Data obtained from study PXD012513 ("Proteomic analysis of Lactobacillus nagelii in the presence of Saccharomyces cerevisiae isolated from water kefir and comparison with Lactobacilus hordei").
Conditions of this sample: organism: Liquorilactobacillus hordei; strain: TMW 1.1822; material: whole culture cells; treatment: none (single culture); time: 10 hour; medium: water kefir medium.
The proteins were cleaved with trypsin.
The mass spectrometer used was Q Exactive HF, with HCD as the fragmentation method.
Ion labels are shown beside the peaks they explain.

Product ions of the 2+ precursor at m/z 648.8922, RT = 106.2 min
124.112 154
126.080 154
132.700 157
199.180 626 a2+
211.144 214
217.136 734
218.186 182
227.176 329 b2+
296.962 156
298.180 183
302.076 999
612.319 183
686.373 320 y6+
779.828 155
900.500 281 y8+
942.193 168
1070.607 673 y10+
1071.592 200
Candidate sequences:
1. LLGITLPDDIVK	probable
Elemental formula: C60H105N13O18; Calculated monoisotopic mass: 1295.7701 Da; Intensity explained: 38%; Bond coverage: 3 of 11; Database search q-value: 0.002; Protein: Peptide ABC transporter substrate-binding protein (BSQ49_00740, A0A3S6QRY7); Residues: 313-324; Observed mass: 1295.770 Da; Stretches of unproven order: G3-I4, T5-L6, P7-K12